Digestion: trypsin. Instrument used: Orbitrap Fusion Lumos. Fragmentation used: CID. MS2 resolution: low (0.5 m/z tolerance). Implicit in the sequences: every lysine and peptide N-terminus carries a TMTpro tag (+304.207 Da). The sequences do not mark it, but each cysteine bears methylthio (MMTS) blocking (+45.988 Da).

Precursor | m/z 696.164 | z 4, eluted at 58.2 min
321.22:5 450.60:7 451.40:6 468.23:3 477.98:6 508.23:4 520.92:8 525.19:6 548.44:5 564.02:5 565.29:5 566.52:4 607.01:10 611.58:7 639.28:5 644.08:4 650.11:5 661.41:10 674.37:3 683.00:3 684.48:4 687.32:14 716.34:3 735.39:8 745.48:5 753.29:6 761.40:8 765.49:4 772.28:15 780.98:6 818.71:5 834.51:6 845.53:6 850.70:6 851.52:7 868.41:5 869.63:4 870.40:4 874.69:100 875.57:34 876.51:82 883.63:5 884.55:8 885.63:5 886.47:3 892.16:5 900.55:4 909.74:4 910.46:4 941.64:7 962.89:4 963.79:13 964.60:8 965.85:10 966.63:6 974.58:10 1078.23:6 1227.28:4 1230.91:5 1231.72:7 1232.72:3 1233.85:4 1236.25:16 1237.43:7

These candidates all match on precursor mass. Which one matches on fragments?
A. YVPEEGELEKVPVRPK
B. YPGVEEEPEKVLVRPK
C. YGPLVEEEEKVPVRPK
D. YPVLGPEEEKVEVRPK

C, sequence YGPLVEEEEKVPVRPK.

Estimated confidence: 0.99
Peak labels: y_3-NH3 = 687.32, b_6 = 963.79, y_11-H2O^2 = 965.85, y_10^3 = 607.01, y_11^2 = 974.58, b_4 = 735.39, b_6 13C = 964.60, b_11^2 = 941.64, b_2 = 525.19, y_9^2 = 845.53, b_5 = 834.51, y_8^2 = 780.98, y_2 = 548.44, b_10^2 = 892.16, y_5 = 900.55, b_1 = 468.23